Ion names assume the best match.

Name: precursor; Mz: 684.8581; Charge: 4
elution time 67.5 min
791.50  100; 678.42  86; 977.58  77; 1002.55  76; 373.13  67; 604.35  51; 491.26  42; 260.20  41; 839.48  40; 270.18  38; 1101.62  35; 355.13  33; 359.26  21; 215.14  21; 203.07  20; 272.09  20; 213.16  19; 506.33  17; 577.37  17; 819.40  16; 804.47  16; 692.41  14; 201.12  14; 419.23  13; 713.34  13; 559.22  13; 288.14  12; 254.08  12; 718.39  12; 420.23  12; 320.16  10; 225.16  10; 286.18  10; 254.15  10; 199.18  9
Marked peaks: 260.20 -> y2 | 359.26 -> y3 | 506.33 -> y4 | 577.37 -> y5 | 678.42 -> y6 | 791.50 -> y7 | 977.58 -> y8 | 286.18 -> int LTA | 320.16 -> int TAF | 419.23 -> int TAFV
Call: KNDGSFGAWLHRDSSTWLTAFVLK
Assignment confidence: 0.90
PTMs: none | Error: +7.8 ppm | Intensity explained: 39% | Protein match: Complement C4-B (C4b, P01029) | Protein positions: 1057-1080 | Species: Mus musculus | Observed mass: 2735.403 Da | Order not shown by the fragments: K1-T16, L23-K24

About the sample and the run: The sample material stems from Mus musculus. The sample: strain: GAN-KP gastric cancer cells; material: extracellular vesicles from conditioned medium. Protease: trypsin. Data were collected on Q Exactive.